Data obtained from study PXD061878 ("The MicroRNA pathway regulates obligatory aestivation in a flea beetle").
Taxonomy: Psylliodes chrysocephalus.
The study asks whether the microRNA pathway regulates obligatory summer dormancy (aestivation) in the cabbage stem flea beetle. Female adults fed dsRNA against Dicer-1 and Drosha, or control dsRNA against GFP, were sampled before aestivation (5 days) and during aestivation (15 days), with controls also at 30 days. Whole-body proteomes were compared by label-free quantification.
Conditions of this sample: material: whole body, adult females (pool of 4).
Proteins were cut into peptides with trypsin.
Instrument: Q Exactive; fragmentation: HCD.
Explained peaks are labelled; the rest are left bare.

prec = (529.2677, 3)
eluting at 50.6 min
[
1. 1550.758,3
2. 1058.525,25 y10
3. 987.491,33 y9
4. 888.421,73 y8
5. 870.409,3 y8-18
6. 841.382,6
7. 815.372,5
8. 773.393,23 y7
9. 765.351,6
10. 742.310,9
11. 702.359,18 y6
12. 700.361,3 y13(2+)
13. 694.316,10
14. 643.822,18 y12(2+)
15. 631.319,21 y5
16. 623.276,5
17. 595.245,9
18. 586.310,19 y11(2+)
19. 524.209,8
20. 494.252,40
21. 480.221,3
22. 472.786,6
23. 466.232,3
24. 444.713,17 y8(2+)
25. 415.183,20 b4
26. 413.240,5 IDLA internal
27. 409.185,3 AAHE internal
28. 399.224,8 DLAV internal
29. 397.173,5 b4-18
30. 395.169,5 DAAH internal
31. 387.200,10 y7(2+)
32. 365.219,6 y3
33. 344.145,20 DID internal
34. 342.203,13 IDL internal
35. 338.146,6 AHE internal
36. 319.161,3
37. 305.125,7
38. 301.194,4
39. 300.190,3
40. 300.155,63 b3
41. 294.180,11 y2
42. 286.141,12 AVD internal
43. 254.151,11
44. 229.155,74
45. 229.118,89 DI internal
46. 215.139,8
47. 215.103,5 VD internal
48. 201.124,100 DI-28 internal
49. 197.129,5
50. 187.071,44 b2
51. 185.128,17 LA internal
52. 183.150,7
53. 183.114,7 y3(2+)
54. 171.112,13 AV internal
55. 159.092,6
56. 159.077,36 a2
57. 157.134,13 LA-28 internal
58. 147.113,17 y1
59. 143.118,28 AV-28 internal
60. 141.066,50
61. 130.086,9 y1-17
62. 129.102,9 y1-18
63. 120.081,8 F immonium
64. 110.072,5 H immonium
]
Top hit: ADIDLAVDAAHEAFK
P(correct): 99%
PTMs: none
Elemental formula: C70H108N18O24
Calculated monoisotopic mass: 1584.7784 Da
Explained intensity: 75%
Backbone bonds with an ion: 12 of 14
Protein match: Aldehyde dehydrogenase domain-containing protein (PSYICH_LOCUS13986, A0A9P0GKG8)
Residues: 71-85
Residues the ladder does not order: A1-D2, H11-E12